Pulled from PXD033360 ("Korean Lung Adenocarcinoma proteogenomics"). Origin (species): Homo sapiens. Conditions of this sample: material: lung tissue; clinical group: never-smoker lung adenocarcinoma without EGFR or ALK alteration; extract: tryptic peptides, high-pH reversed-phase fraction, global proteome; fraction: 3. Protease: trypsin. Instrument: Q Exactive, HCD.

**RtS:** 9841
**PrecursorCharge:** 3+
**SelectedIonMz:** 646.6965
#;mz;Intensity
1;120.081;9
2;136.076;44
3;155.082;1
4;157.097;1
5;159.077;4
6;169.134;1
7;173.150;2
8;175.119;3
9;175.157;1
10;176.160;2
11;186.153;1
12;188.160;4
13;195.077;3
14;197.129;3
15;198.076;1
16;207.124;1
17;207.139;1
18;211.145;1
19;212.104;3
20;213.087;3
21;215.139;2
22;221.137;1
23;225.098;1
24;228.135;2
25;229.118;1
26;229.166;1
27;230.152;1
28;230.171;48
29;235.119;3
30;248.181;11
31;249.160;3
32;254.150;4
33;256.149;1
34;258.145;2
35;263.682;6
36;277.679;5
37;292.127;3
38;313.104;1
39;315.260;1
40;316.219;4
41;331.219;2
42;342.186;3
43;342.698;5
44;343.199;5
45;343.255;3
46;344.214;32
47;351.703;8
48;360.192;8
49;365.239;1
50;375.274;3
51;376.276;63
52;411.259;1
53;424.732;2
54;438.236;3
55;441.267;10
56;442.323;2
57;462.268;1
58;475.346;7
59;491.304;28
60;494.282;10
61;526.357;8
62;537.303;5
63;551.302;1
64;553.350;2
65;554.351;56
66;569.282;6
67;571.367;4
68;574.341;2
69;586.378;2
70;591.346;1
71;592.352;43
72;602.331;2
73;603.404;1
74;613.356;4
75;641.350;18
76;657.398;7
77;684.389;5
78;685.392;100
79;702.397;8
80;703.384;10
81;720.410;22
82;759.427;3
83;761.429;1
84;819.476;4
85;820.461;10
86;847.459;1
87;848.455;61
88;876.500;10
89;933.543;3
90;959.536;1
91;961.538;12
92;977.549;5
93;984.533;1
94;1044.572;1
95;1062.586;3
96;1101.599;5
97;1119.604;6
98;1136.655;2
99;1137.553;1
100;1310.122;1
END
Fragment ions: {"immonium Y": 136.076, "GV internal": 157.097, "TG internal": 159.077, "LT-H2O internal": 197.129, "PL internal": 211.145, "LT internal": 215.139, "VQ internal": 228.135, "cleaved tag": 230.171, "TGV internal": 258.145, "a1": 316.219, "PLM internal": 342.186, "b1": 344.214, "y4-H2O++": 351.703, "y1": 376.276, "b2": 441.267, "y2": 491.304, "a3": 526.357, "y8-NH3++": 537.303, "b3": 554.351, "y3-H2O": 574.341, "y3": 592.352, "a4": 657.398, "b4": 685.392, "y4-H2O": 702.397, "y4-NH3": 703.384, "y4": 720.410, "y5": 819.476, "a5": 820.461, "b5": 848.455, "y6": 876.500, "a6": 933.543, "y7-H2O": 959.536, "b6": 961.538, "y7": 977.549, "b7-H2O": 1044.572, "b7": 1062.586, "b8-H2O": 1101.599, "b8": 1119.604}
Peptide call: (tmt)-NPLMYLTGVQTDK(tmt), very high
Mods: a TMT 6/10/11-plex tag on the N-terminus and a TMT 6/10/11-plex tag on K13; Formula: C81[13C]8H146N18[15N]2O25S; Calculated mass: 1937.0698 Da; Mass error: -1.1 ppm; Bond coverage: 12 of 12; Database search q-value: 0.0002; From protein: Integrin alpha-2 (ITGA2, P17301); Protein positions: 1001-1013; Taxon: Homo sapiens; Order not fixed by the main ion series: none